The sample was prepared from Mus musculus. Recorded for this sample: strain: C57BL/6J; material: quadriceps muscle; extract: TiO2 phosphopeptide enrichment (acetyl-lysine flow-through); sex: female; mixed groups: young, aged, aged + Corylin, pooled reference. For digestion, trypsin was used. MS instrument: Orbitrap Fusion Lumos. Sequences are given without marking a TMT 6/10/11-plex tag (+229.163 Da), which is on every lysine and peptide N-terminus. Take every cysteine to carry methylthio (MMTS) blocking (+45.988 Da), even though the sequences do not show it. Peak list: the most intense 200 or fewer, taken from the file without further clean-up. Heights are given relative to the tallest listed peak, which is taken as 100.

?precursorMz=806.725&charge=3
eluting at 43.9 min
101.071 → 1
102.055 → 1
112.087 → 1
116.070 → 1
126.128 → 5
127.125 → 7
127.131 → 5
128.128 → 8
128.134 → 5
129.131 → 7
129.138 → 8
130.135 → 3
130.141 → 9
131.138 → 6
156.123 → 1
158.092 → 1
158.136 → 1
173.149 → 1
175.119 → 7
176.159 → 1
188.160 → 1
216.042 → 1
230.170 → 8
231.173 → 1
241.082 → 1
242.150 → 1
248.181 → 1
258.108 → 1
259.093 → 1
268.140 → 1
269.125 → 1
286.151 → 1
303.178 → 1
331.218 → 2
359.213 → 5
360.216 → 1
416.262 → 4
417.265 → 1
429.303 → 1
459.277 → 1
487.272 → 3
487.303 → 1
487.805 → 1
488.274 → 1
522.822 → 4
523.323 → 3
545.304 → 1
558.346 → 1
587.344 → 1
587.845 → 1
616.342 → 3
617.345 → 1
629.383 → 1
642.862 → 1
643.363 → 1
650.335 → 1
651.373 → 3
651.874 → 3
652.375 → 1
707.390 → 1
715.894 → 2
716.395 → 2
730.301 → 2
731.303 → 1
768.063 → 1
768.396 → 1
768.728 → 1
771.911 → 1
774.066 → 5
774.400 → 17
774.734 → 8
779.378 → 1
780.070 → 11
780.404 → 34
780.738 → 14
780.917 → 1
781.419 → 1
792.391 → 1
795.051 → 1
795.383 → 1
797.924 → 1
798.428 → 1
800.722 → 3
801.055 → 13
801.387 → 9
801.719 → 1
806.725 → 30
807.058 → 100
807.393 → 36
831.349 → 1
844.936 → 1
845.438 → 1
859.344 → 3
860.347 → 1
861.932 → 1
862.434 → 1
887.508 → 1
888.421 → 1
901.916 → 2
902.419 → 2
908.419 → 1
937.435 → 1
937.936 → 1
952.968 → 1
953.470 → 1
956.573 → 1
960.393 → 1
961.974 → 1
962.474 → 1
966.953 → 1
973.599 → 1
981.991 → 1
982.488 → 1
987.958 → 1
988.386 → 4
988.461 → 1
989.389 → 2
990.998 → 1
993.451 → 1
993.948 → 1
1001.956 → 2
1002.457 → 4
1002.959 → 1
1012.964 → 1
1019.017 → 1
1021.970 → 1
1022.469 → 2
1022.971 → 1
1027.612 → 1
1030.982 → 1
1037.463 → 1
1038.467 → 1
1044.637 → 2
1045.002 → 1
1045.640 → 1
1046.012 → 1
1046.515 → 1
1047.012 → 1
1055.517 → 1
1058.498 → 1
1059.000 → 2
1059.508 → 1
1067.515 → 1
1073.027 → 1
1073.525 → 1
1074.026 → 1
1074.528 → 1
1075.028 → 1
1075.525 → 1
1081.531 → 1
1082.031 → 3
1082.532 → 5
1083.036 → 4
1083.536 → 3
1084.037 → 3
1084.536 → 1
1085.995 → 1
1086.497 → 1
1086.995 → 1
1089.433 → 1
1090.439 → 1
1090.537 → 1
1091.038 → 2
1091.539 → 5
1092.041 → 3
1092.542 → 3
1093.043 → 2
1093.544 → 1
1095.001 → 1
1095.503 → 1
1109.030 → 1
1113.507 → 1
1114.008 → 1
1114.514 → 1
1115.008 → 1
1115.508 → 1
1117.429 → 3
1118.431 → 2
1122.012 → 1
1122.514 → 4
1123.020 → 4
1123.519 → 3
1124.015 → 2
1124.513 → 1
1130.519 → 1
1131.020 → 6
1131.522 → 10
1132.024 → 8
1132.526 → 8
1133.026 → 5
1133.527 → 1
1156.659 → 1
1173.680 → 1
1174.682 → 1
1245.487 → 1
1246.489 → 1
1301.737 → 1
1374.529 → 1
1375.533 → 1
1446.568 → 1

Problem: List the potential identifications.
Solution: EQY[+79.9663]EEEQEAKAELQR
Conf.: confident
Other contenders: nothing close

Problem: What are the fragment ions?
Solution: 175.119 y1 +R; 303.178 y2 +Q; 416.262 y3 +L; 545.304 y4 +E; 616.342 y5 +A; 973.599 y6 +K; 487.303 y6²⁺; 1044.637 y7 +A; 522.822 y7²⁺; 1173.680 y8 +E; 587.344 y8²⁺; 1301.737 y9 +Q; 651.373 y9²⁺; 715.894 y10²⁺ +E; 844.936 y12²⁺ +EE; 359.213 b1 +E; 487.272 b2 +Q; 730.301 b3 +Y[+79.9663]; 859.344 b4 +E; 988.386 b5 +E; 1117.429 b6 +E; 1245.487 b7 +Q; 1374.529 b8 +E; 901.916 b10²⁺ +AK; 937.435 b11²⁺ +A; 1001.956 b12²⁺ +E; 1058.498 b13²⁺ +L; 158.092 y1-NH3; 286.151 y2-NH3; 956.573 y6-NH3; 1027.612 y7-NH3; 1156.659 y8-NH3; 642.862 y9-NH3²⁺; 1021.970 y14-NH3²⁺; 993.451 b12-NH3²⁺; 331.218 a1; 459.277 a2; 831.349 a4; 960.393 a5; 1089.433 a6; 774.066 precursor-H3PO4³⁺; 800.722 precursor-H2O³⁺; 801.055 precursor-NH3³⁺; 806.725 precursor³⁺; 241.082 internal EE-H2O; 242.150 internal LQ; 258.108 internal EQ; 259.093 internal EE; 429.303 internal AK; 558.346 internal EAK; 629.383 internal EAKA; 101.071 immonium Q; 102.055 immonium E; 112.087 immonium R-NH3; 216.042 immonium Y(ph); 230.170 intact tag; 126.128 reporter ion; 127.125 reporter ion; 127.131 reporter ion; 128.128 reporter ion; 128.134 reporter ion; 129.131 reporter ion; 129.138 reporter ion; 130.135 reporter ion; 130.141 reporter ion; 131.138 reporter ion; 231.173 intact tag M+1; 360.216 b1 M+1; 417.265 y3 M+1; 487.805 y6²⁺ M+1; 488.274 b2 M+1; 523.323 y7²⁺ M+1; 587.845 y8²⁺ M+1; 617.345 y5 M+1; 643.363 y9-NH3²⁺ M+1; 651.874 y9²⁺ M+1; 652.375 y9²⁺ M+2; 716.395 y10²⁺ M+1; 731.303 b3 M+1; 801.387 precursor-NH3³⁺ M+1; 801.719 precursor-NH3³⁺ M+2; 845.438 y12²⁺ M+1; 860.347 b4 M+1; 902.419 b10²⁺ M+1; 937.936 b11²⁺ M+1; 989.389 b5 M+1; 993.948 b12-NH3²⁺ M+1; 1002.457 b12²⁺ M+1; 1002.959 b12²⁺ M+2; 1022.469 y14-NH3²⁺ M+1; 1022.971 y14-NH3²⁺ M+2; 1045.640 y7 M+1; 1059.000 b13²⁺ M+1; 1059.508 b13²⁺ M+2; 1090.439 a6 M+1; 1118.431 b6 M+1; 1174.682 y8 M+1; 1246.489 b7 M+1; 1375.533 b8 M+1

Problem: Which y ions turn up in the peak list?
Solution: y1, y2, y3, y4, y5, y6, y7, y8, y9, y10 and y12.

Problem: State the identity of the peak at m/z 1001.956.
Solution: m/z 1001.956 is labelled b12²⁺, which refers to the first 12 residues (EQYEEEQEAKAE), charge 2+.

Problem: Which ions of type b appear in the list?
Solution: b1, b2, b3, b4, b5, b6, b7, b8, b10, b11, b12 and b13.

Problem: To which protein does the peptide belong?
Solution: Myosin-4 (Myh4, Q5SX39), residues 1349 to 1363; number of other genes with the same peptide: 1.